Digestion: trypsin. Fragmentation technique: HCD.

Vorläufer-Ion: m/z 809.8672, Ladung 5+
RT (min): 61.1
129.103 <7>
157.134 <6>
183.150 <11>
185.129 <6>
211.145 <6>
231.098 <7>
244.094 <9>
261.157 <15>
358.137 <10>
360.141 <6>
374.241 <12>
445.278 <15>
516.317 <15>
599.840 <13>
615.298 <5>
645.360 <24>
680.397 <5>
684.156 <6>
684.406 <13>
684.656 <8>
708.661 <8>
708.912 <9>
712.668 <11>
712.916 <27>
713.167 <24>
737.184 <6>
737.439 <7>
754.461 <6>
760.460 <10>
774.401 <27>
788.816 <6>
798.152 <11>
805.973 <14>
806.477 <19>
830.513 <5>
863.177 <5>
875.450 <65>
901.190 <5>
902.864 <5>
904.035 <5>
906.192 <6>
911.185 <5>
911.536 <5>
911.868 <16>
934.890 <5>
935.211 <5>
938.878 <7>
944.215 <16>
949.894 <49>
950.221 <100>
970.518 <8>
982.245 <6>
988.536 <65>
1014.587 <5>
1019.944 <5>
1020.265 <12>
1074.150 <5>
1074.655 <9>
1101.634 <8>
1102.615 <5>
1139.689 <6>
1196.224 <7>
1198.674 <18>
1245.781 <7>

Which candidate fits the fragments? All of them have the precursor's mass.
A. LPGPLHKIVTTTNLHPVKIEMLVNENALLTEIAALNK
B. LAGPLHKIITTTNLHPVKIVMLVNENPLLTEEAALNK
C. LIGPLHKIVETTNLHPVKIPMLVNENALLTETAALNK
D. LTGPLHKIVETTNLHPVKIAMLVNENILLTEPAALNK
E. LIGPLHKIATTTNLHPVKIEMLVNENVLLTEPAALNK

Answer: B
The b and y ion matches total 6 for A, 16 for B, 5 for C, 4 for D and 7 for E.

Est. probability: 0.99
Annotation: 261.157 (y2 +NK), 374.241 (y3 +L), 445.278 (y4 +A), 516.317 (y5 +A), 645.360 (y6 +E), 774.401 (y7 +E), 875.450 (y8 +T), 988.536 (y9 +L), 1198.674 (y11 +PL), 599.840 (y11++), 185.129 (b2 +LA), 805.973 (b15++), 904.035 (b17++ +PV), 1139.689 (b21++), 1196.224 (b22++ +L), 911.868 (b25+++ +VNE), 129.103 (y1-H2O), 970.518 (y9-H2O), 157.134 (a2), 183.150 (internal PL-CO), 211.145 (internal PL), 231.098 (internal TE), 244.094 (internal NE), 358.137 (internal NEN), 360.141 (internal TEE), 806.477 (b15++ 13C)